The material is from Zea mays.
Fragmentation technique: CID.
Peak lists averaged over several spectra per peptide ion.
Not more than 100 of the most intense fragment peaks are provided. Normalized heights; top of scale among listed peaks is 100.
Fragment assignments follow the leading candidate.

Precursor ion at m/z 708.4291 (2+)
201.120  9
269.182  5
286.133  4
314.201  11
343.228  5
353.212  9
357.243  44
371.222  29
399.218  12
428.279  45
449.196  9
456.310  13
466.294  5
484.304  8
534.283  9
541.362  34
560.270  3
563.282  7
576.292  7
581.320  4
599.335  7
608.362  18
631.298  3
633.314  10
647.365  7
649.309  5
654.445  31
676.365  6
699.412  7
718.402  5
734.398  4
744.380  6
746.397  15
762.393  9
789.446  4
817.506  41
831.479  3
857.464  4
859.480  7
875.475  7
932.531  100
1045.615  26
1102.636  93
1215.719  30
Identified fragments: 357.243 (y3 +PLK) | 428.279 (y4 +A) | 541.362 (y5 +I) | 654.445 (y6 +I) | 817.506 (y7 +Y) | 932.531 (y8 +D) | 1045.615 (y9 +I) | 1102.636 (y10 +G) | 1215.719 (y11 +L) | 608.362 (y11++) | 201.120 (b2 +SL) | 314.201 (b3 +L) | 371.222 (b4 +G) | 484.304 (b5 +I) | 599.335 (b6 +D) | 762.393 (b7 +Y) | 875.475 (b8 +I) | 353.212 (b4-H2O) | 466.294 (b5-H2O) | 581.320 (b6-H2O) | 744.380 (b7-H2O) | 857.464 (b8-H2O) | 343.228 (a4) | 456.310 (a5) | 734.398 (a7) | 699.412 (precursor-H2O++) | 286.133 (GID internal) | 399.218 (LGID internal) | 449.196 (GIDY internal)
Assignment: SLLGIDYIIAPLK, 99%
Mods: none
Explained intensity: 87%
Residues the ladder does not order: S1-L2, P11-K13